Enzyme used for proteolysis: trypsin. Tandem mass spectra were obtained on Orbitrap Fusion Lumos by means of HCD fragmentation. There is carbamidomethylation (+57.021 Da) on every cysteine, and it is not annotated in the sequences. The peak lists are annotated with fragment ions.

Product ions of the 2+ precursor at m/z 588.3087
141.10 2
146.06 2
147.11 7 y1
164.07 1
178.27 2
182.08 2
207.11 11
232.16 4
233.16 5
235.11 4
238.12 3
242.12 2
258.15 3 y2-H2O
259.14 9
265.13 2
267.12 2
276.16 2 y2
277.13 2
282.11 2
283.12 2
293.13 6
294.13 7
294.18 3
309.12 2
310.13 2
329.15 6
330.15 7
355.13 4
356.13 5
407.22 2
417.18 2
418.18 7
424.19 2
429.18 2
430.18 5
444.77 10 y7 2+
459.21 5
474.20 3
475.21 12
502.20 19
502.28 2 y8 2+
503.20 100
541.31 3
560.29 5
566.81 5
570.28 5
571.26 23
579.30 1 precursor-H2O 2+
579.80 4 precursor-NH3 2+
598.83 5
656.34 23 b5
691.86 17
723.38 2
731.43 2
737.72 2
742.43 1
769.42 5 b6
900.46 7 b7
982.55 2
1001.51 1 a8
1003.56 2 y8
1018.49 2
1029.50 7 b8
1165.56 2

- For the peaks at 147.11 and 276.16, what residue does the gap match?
  gap=129.05; residue=glutamate (E); residue mass=129.04

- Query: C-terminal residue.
  Lysine, K.

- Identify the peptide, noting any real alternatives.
  [Carbamyl]-EDLRVLMEK, probability 85%

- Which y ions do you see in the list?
  y1, y2, y7 and y8.